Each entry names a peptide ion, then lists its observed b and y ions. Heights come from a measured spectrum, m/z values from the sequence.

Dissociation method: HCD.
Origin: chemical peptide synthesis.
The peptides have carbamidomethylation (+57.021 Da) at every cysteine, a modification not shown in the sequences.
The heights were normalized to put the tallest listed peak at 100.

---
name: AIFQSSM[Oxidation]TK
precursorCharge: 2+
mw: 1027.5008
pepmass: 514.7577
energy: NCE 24
msms:
  147.113: 2  # y(1)
  185.128: 39  # b(2)
  248.160: 2  # y(2)
  332.197: 10  # b(3)
  349.163: 3  # y(6) 2+
  395.196: 2  # y(3)
  422.697: 100  # y(7) 2+
  460.255: 4  # b(4)
  479.239: 6  # y(8) 2+
  482.228: 10  # y(4)
  547.287: 2  # b(5)
  569.260: 58  # y(5)
  697.319: 39  # y(6)
  844.387: 98  # y(7)

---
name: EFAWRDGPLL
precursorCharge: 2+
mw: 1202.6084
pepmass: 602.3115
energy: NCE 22
msms:
  132.102: 100  # y(1)
  277.118: 54  # b(2)
  342.239: 22  # y(3)
  348.155: 11  # b(3)
  428.737: 13  # y(7) 2+
  464.256: 22  # y(8) 2+
  480.222: 8  # b(8) 2+
  536.764: 35  # b(9) 2+
  670.388: 80  # y(6)
  690.336: 13  # b(5)
  856.468: 71  # y(7)
  862.384: 12  # b(7)
  927.505: 98  # y(8)
  1072.521: 22  # b(9)

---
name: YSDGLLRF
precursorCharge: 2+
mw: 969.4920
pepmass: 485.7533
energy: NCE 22
msms:
  166.086: 7  # y(1)
  251.103: 47  # b(2)
  322.187: 9  # y(2)
  366.130: 8  # b(3)
  403.214: 9  # b(7) 2+
  404.222: 2  # y(7) 2+
  423.151: 3  # b(4)
  435.271: 23  # y(3)
  536.235: 5  # b(5)
  548.355: 7  # y(4)
  605.377: 27  # y(5)
  649.319: 2  # b(6)
  720.404: 100  # y(6)
  805.420: 7  # b(7)
  807.436: 65  # y(7)

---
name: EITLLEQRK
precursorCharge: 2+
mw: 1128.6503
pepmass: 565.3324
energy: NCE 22
msms:
  147.113: 4  # y(1)
  243.134: 23  # b(2)
  303.214: 3  # y(2)
  344.182: 18  # b(3)
  393.745: 8  # y(6) 2+
  431.272: 23  # y(3)
  444.269: 100  # y(7) 2+
  457.266: 12  # b(4)
  492.280: 4  # b(8) 2+
  500.811: 18  # y(8) 2+
  560.315: 50  # y(4)
  570.350: 3  # b(5)
  673.399: 46  # y(5)
  699.392: 7  # b(6)
  786.483: 28  # y(6)
  887.531: 55  # y(7)
  983.552: 8  # b(8)

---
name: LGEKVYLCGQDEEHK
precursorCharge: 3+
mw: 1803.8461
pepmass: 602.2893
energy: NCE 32
msms:
  147.113: 31  # y(1)
  171.113: 20  # b(2)
  284.172: 25  # y(2)
  300.155: 13  # b(3)
  413.214: 5  # y(3)
  421.686: 11  # y(7) 2+
  428.250: 11  # b(4)
  482.252: 5  # b(8) 2+
  501.701: 23  # y(8) 2+
  527.319: 16  # b(5)
  542.257: 17  # y(4)
  558.243: 5  # y(9) 2+
  639.775: 6  # y(10) 2+
  657.284: 53  # y(5)
  689.309: 10  # y(11) 2+
  690.382: 73  # b(6)
  753.356: 15  # y(12) 2+
  785.342: 5  # y(6)
  803.466: 61  # b(7)
  817.878: 5  # y(13) 2+
  842.364: 100  # y(7)
  846.388: 55  # y(14) 2+
  963.497: 6  # b(8)
  1002.395: 50  # y(8)
  1115.479: 13  # y(9)
  1278.542: 20  # y(10)

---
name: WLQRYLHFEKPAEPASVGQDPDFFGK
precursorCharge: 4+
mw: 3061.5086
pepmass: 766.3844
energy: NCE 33
msms:
  147.113: 7  # y(1)
  204.134: 18  # y(2)
  300.171: 4  # b(2)
  351.203: 25  # y(3)
  355.679: 8  # y(6) 2+
  498.271: 25  # y(4)
  499.272: 22  # b(7) 2+
  500.270: 5  # b(11) 3+
  523.949: 2  # b(12) 3+
  555.267: 4  # y(10) 2+
  566.963: 4  # b(13) 3+
  572.806: 6  # b(8) 2+
  584.330: 5  # b(4)
  599.314: 6  # b(14) 3+
  613.298: 8  # y(5)
  622.993: 9  # b(15) 3+
  634.301: 2  # y(12) 2+
  637.327: 19  # b(9) 2+
  652.004: 5  # b(16) 3+
  682.828: 2  # y(13) 2+
  685.027: 1  # b(17) 3+
  701.375: 8  # b(10) 2+
  710.351: 100  # y(6)
  747.394: 6  # b(5)
  749.901: 4  # b(11) 2+
  785.420: 11  # b(12) 2+
  825.378: 19  # y(7)
  849.941: 29  # b(13) 2+
  860.478: 25  # b(6)
  895.441: 2  # y(17) 2+
  898.468: 2  # b(14) 2+
  933.986: 9  # b(15) 2+
  953.436: 6  # y(8)
  959.484: 2  # y(25) 3+
  977.502: 12  # b(16) 2+
  997.537: 21  # b(7)
  1010.458: 43  # y(9)
  1027.036: 5  # b(17) 2+
  1055.547: 3  # b(18) 2+
  1109.526: 7  # y(10)
  1144.605: 9  # b(8)
  1196.558: 7  # y(11)
  1267.595: 3  # y(12)
  1273.648: 17  # b(9)
  1364.648: 2  # y(13)
  1401.743: 8  # b(10)

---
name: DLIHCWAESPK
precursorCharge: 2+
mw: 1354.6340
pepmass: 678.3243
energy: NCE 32
msms:
  147.113: 7  # y(1)
  229.118: 30  # b(2)
  244.166: 50  # y(2)
  331.198: 30  # y(3)
  342.202: 3  # b(3)
  460.240: 6  # y(4)
  479.261: 20  # b(4)
  507.727: 100  # y(8) 2+
  531.277: 10  # y(5)
  564.269: 27  # y(9) 2+
  620.811: 8  # y(10) 2+
  639.292: 14  # b(5)
  717.357: 24  # y(6)
  825.371: 8  # b(6)
  877.387: 66  # y(7)
  896.408: 11  # b(7)
  1014.446: 64  # y(8)
  1025.451: 17  # b(8)
  1112.483: 12  # b(9)
  1127.530: 9  # y(9)

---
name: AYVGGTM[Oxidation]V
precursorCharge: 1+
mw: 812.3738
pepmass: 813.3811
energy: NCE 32
msms:
  235.108: 61  # b(2)
  265.122: 100  # y(2)
  334.176: 14  # b(3)
  366.169: 46  # y(3)
  391.198: 7  # b(4)
  423.191: 13  # y(4)
  448.219: 5  # b(5)
  480.212: 42  # y(5)
  549.267: 9  # b(6)
  579.281: 37  # y(6)
  696.302: 12  # b(7)
  742.344: 5  # y(7)